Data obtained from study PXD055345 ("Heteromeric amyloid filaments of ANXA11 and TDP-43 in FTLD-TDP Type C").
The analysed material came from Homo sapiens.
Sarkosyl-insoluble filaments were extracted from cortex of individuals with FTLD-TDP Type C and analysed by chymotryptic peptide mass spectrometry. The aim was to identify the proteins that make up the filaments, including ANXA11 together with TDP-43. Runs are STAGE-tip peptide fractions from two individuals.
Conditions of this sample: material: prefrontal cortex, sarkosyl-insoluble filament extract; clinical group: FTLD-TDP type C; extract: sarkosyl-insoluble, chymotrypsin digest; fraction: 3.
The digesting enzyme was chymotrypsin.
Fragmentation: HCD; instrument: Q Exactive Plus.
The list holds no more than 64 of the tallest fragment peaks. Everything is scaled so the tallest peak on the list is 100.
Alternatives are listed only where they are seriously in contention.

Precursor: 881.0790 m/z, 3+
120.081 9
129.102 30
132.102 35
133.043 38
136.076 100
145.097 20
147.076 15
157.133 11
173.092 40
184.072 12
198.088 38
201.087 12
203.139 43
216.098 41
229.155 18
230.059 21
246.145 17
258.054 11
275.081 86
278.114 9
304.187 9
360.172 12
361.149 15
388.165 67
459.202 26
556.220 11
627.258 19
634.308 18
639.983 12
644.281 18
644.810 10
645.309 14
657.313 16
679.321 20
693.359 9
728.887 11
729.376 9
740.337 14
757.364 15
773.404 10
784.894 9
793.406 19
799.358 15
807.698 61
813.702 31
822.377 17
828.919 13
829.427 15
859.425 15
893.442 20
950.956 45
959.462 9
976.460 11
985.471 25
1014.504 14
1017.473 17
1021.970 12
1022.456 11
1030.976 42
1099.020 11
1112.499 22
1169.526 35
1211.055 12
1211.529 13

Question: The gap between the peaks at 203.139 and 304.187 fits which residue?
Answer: Gap 101.048: threonine (T), residue mass 101.048.

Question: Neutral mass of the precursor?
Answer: The neutral mass is 2640.215 Da, from (m/z − 1.00728) × 3.

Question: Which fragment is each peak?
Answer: y1 (132.102), a1 (133.043), imm Y (136.076), int. TA-CO (145.097), int. TA (173.092), int. NT-H2O (198.088), int. AE (201.087), y2 (203.139), int. NT (216.098), b2-NH3 (258.054), b2 (275.081), int. YN (278.114), y3 (304.187), a3 (360.172), b3 (388.165), b4 (459.202), b5-NH3 (556.220), b6-NH3 (627.258), b6 (644.281), b13^2+ (693.359), b14^2+ (728.887), a7 (729.376), b7-NH3 (740.337), b7 (757.364), b15-NH3^2+ (784.894), b15^2+ (793.406), b16^2+ (828.919), b16^2+ 13C (829.427), b17^2+ (893.442), b18^2+ (950.956), b9 (1014.504), b19-H2O^2+ (1021.970), b19-NH3^2+ (1022.456), b19^2+ (1030.976), b20^2+ (1112.499), b21^2+ (1169.526), b22-H2O^2+ (1211.055), b22-NH3^2+ (1211.529)

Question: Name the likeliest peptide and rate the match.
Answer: C[+57.0215]NLANALKEKGSVAEAEDC[+57.0215]YNTAL
Confidence in the match: 99%

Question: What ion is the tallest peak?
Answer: Identity of m/z 136.076: imm Y - the immonium ion of tyrosine.

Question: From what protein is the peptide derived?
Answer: UDP-N-acetylglucosamine--peptide N-acetylglucosaminyltransferase 110 kDa subunit (OGT, O15294), residues 297 to 320.